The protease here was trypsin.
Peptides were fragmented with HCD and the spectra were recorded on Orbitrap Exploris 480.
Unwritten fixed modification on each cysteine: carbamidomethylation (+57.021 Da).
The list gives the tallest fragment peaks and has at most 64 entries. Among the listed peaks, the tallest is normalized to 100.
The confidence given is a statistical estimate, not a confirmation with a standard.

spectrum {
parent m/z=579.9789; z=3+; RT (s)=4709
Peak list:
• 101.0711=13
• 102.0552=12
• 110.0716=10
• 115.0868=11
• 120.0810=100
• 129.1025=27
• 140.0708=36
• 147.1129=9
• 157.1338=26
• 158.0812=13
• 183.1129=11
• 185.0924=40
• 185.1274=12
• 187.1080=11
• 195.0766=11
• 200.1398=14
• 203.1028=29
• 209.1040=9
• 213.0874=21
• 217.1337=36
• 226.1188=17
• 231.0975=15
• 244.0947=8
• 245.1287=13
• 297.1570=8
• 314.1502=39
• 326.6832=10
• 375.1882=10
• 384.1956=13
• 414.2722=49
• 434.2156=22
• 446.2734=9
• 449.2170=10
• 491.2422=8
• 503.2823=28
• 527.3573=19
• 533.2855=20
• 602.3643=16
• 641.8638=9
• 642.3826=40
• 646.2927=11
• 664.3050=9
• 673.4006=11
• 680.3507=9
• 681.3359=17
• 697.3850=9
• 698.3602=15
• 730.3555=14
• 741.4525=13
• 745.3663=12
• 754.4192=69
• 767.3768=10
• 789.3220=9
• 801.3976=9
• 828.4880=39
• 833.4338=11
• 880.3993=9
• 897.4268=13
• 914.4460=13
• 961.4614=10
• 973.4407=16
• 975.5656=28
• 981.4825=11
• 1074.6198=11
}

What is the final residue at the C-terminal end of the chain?
That is lysine (K).

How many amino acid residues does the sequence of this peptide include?
A total of 16 residues.

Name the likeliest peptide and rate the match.
ETPQAHVFSVDLPGLK
Conf.: confident

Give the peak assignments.
101.0711 = imm Q | 102.0552 = a1 | 110.0716 = imm H | 120.0810 = imm F | 129.1025 = y1-H2O | 147.1129 = y1 | 187.1080 = int SV | 203.1028 = a2 | 209.1040 = int AH | 213.0874 = b2-H2O | 226.1188 = int PQ | 231.0975 = b2 | 297.1570 = int PQA | 414.2722 = y4 | 434.2156 = int PQAH | 503.2823 = y14 3+ | 527.3573 = y5 | 533.2855 = int PQAHV | 641.8638 = y12 2+ | 642.3826 = y6 | 646.2927 = b6-H2O | 664.3050 = b6 | 680.3507 = int PQAHVF | 697.3850 = y13-NH3 2+ | 741.4525 = y7 | 745.3663 = b7-H2O | 754.4192 = y14 2+ | 828.4880 = y8 | 975.5656 = y9 | 1074.6198 = y10